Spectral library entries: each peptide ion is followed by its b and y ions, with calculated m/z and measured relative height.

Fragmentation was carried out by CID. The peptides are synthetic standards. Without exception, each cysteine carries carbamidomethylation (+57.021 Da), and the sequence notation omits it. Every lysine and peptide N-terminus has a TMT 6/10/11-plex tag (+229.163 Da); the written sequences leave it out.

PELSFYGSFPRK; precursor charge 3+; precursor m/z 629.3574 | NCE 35
188.642 4 y1++
315.218 6 y3++
376.276 35 y1+
388.753 6 y4++
432.269 4 y5++
456.266 41 b2+
460.779 9 y6++
532.377 4 y2+
542.311 9 y7++
569.350 15 b3+
615.845 26 y8++
656.382 19 b4+
659.361 39 y9++
715.903 100 y10++
755.898 17 b11++
776.498 4 y4+
780.425 44 y11++
803.450 37 b5+
863.530 6 y5+
920.552 9 y6+
966.513 9 b6+
1023.535 7 b7+
1083.615 9 y7+
1110.567 11 b8+
1230.683 4 y8+
1257.635 4 b9+
1317.715 4 y9+

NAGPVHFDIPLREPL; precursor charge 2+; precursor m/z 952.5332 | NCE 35
344.213 5 b1+
415.250 5 b2+
472.272 6 b3+
514.298 3 y4+
534.277 3 b8++
569.324 2 b4+
590.819 2 b9++
627.382 2 y5+
639.346 2 b10++
668.393 12 b5+
695.888 1 b11++
716.901 1 y12++
724.435 37 y6+
745.412 1 y13++
773.938 14 b12++
780.930 3 y14++
805.452 12 b6+
837.519 100 y7+
838.460 62 b13++
886.986 10 b14++
1067.547 84 b8+
1099.615 8 y9+
1180.631 20 b9+
1236.674 12 y10+
1390.768 2 b11+
1432.795 6 y12+
1489.816 8 y13+
1560.853 5 y14+
1675.912 1 b13+

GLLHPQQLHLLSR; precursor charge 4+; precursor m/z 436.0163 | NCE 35
131.579 1 y2++
175.119 4 y1+
244.663 4 y4++
262.151 10 y2+
313.193 7 y5++
325.713 24 b4++
364.549 71 y9+++
369.735 1 y6++
375.235 33 y3+
400.276 6 b2+
410.235 12 y10+++
418.582 46 b9+++
447.930 1 y11+++
456.277 6 b10+++
485.625 3 y12+++
488.319 40 y4+
493.971 5 b11+++
497.793 4 y8++
502.298 15 b7++
513.360 47 b3+
522.982 3 b12+++
546.320 100 y9++
558.840 66 b8++
614.849 3 y10++
625.378 7 y5+
627.369 32 b9++
650.419 27 b4+
738.462 2 y6+
866.521 4 y7+

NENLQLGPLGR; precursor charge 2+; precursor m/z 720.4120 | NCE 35
232.140 5 y2+
344.213 23 b1+
345.224 5 y3+
370.724 1 y7++
442.277 12 y4+
473.256 62 b2+
499.299 54 y5+
548.809 3 y10++
587.299 48 b3+
612.383 38 y6+
700.383 45 b4+
740.441 23 y7+
828.441 100 b5+
853.525 29 y8+
941.525 84 b6+
967.568 84 y9+
998.547 77 b7+
1095.600 2 b8+
1096.611 28 y10+
1208.684 15 b9+
1265.705 31 b10+

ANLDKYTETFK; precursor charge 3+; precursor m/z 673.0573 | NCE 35
301.207 6 b1+
376.276 10 y1+
377.221 1 y4++
415.250 6 b2+
500.813 15 b5++
523.344 11 y2+
528.334 5 b3+
582.345 23 b6++
624.392 35 y3+
632.869 19 b7++
643.361 85 b4+
687.905 100 y7++
697.390 37 b8++
745.419 11 y8++
747.914 13 b9++
753.434 12 y4+
801.961 10 y9++
821.448 8 b10++
854.482 17 y5+
858.982 13 y10++
1000.619 1 b5+
1017.545 6 y6+
1393.773 1 b8+

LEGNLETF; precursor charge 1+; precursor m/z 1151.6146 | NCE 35
343.254 4 b1+
472.297 20 b2+
529.318 6 b3+
643.361 42 b4+
756.445 44 b5+
885.488 100 b6+
986.536 53 b7+

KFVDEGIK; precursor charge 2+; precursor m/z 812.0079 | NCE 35
376.276 20 y1+
474.800 4 b4++
489.360 3 y2+
539.321 2 b5++
546.381 28 y3+
567.832 5 b6++
587.428 17 b1+
624.374 3 b7++
675.424 74 y4+
734.497 27 b2+
790.451 19 y5+
833.565 7 b3+
889.519 8 y6+
948.592 100 b4+
1036.588 24 y7+
1077.635 22 b5+
1134.656 7 b6+
1247.740 19 b7+

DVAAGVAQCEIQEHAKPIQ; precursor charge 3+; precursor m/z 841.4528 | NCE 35
345.197 12 b1+
357.213 12 y3+
444.266 12 b2+
461.787 15 y6++
515.303 15 b3+
586.340 19 b4+
643.361 31 b5+
646.880 8 y9++
714.471 54 y4+
742.430 58 b6+
785.508 54 y5+
791.416 8 y11++
813.467 35 b7+
855.446 19 y12++
869.425 58 b14++
890.964 15 y13++
904.944 62 b15++
922.567 42 y6+
941.525 31 b8+
969.009 8 y15++
1004.528 12 y16++
1040.046 12 y17++
1051.610 19 y7+
1083.573 100 b16++
1089.581 8 y18++
1101.556 8 b9+
1179.668 15 y8+
1230.599 27 b10+
1292.752 4 y9+
1343.683 19 b11+
1471.741 8 b12+
1600.784 15 b13+